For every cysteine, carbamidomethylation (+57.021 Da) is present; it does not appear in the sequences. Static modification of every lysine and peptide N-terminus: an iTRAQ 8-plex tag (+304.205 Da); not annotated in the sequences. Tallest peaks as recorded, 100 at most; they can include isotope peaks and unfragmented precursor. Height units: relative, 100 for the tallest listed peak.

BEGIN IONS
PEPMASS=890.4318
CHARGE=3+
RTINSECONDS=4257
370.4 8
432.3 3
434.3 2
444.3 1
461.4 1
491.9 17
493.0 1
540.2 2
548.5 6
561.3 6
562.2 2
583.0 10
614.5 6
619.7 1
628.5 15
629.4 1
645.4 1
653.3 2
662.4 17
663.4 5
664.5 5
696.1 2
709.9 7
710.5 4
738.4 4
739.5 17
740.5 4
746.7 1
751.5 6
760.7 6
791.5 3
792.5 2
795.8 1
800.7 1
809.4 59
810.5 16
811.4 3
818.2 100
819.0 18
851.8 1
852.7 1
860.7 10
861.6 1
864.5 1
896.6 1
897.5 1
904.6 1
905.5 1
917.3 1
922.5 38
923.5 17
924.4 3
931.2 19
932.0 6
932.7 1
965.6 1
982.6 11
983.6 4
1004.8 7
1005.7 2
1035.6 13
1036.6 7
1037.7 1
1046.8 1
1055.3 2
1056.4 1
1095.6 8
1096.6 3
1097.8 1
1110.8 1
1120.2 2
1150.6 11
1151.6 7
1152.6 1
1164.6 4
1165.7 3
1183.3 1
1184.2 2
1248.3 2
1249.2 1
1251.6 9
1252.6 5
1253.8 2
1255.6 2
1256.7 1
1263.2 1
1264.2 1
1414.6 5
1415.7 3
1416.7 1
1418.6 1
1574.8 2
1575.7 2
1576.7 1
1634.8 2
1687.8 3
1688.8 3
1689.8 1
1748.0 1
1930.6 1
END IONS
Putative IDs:
1. RYDQDLCYTDILFTEQER (99%)
Formula: C109[13C]7H177N30[15N]O39S
Calculated mass: 2668.2746 Da
Error: -0.4 ppm
Intensity explained: 76%
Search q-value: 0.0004
Source protein: 116 kDa U5 small nuclear ribonucleoprotein component (Eftud2, F1LM66)
Measured neutral mass: 2668.274 Da
Fragment annotation:
m/z 370.4: b3^2
m/z 432.3: y3
m/z 491.9: b5^2
m/z 548.5: b6^2
m/z 561.3: y4
m/z 562.2: y4+i
m/z 628.5: b7^2
m/z 662.4: y5
m/z 663.4: y5+i
m/z 709.9: b8^2
m/z 739.5: b3
m/z 740.5: b3+i
m/z 751.5: b9-H2O^2
m/z 760.7: b9^2
m/z 791.5: y6-H2O
m/z 809.4: y6
m/z 810.5: y6+i
m/z 818.2: b10^2
m/z 922.5: y7
m/z 923.5: y7+i
m/z 931.2: b12^2
m/z 982.6: b5
m/z 983.6: b5+i
m/z 1004.8: b13^2
m/z 1035.6: y8
m/z 1036.6: y8+i
m/z 1055.3: b14^2
m/z 1095.6: b6
m/z 1096.6: b6+i
m/z 1150.6: y9
m/z 1151.6: y9+i
m/z 1251.6: y10
m/z 1252.6: y10+i
m/z 1574.8: y12
m/z 1575.7: y12+i
m/z 1634.8: b10
m/z 1687.8: y13
m/z 1688.8: y13+i

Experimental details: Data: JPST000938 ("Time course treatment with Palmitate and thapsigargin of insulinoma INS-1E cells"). Source organism: Rattus rattus. The sample: material: INS-1E insulinoma cells; strain: INS-1E. Proteins were cut into peptides with trypsin. Fragmentation was carried out by CID, with LTQ Orbitrap Velos as the instrument. Fragment masses are of low resolution, good to about 0.5 m/z.